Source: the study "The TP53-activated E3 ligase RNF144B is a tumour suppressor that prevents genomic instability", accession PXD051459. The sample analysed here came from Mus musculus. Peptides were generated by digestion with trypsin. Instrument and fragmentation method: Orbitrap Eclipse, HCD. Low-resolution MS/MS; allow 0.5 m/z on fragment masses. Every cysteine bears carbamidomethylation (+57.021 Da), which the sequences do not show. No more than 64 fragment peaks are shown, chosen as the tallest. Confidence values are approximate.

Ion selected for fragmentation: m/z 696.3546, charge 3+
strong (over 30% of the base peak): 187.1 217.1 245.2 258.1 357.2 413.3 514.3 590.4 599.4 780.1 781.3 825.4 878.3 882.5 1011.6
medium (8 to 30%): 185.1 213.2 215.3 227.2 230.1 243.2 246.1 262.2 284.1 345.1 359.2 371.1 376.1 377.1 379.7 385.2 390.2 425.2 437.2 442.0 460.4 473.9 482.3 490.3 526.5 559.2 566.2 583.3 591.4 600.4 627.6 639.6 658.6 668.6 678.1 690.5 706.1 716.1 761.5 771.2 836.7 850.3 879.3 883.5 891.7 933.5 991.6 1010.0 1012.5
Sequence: DAAVMAFGSILEGPEPNQLK
Conf.: secure
Lower-ranked matches: n/a
Mods: none; Calculated mass: 2086.0405 Da; Precursor error: +0.7 ppm; Matched intensity: 41%; Protein: Importin subunit beta-1 (Kpnb1, P70168); Position in protein: 384-403; Precursor neutral mass: 2086.042 Da
Fragment matches:
m/z 599.4: y5
m/z 825.4: y7
m/z 413.3: y7^2
m/z 882.5: y8
m/z 442.0: y8^2
m/z 1011.6: y9
m/z 187.1: b2
m/z 258.1: b3
m/z 357.2: b4
m/z 559.2: b6
m/z 482.3: b10^2
m/z 243.2: y2-NH3
m/z 230.1: a3
m/z 850.3: b9 or b17^2
m/z 690.5: precursor-H2O^3
m/z 600.4: y5 isotope
m/z 883.5: y8 isotope
m/z 1012.5: y9 isotope